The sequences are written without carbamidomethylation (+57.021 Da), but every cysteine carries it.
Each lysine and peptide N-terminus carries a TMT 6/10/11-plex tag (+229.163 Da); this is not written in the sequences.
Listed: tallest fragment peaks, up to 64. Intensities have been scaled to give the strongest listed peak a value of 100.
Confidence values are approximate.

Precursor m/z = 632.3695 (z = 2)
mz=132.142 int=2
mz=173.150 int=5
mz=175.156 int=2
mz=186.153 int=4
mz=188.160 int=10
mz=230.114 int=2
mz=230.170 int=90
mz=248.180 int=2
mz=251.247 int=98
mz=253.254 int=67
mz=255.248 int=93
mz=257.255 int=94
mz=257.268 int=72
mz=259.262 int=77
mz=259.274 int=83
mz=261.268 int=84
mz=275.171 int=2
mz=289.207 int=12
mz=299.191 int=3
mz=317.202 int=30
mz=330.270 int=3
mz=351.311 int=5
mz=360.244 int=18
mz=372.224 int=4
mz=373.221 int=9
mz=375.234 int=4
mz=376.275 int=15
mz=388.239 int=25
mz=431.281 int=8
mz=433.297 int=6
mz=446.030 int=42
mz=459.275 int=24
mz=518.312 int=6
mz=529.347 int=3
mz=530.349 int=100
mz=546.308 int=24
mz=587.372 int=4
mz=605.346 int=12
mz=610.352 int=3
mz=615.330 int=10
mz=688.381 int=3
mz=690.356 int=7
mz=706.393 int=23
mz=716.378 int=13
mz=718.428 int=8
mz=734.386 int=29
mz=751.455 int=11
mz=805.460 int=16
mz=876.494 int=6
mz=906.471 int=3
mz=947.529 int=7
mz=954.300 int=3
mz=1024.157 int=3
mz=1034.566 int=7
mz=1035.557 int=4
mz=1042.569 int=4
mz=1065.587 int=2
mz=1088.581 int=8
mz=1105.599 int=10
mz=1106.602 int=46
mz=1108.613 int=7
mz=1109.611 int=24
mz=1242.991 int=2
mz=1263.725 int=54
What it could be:
* SAASSTPGK, probability 99%
Elemental formula: C48[13C]8H96N12[15N]2O18 | Monoisotopic mass: 1262.7236 Da | Precursor error: +0.7 ppm | Explained intensity: 36% | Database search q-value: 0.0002 | Source protein: Transcriptional coactivator p15 (PC4) C-terminal domain-containing protein (MGAL_10B093231, A0A8B6C4L7) | Protein positions: 54-62 | Precursor neutral mass: 1262.724 Da | Residues the ladder does not order: S5-T6
Peaks accounted for: [(376.275, "y1"), (433.297, "y2"), (530.349, "y3"), (718.428, "y5"), (805.460, "y6"), (876.494, "y7"), (947.529, "y8"), (317.202, "b1"), (388.239, "b2"), (459.275, "b3"), (546.308, "b4"), (734.386, "b6"), (615.330, "b5-H2O"), (716.378, "b6-H2O"), (289.207, "a1"), (360.244, "a2"), (431.281, "a3"), (518.312, "a4"), (706.393, "a6"), (1263.725, "p"), (230.114, "AAS internal"), (230.170, "cleaved tag")]

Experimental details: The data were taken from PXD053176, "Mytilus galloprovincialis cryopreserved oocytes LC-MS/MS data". The sample was obtained from Mytilus galloprovincialis. The sample: material: oocytes; multiplexed conditions: seawater control, DMSO 1.5 M, ethylene glycol 1.5 M, each cryoprotectant with flash freezing or monitored slow freezing; fraction: 5. Peptides were produced with trypsin as the protease. The spectra were recorded on LTQ Orbitrap Elite.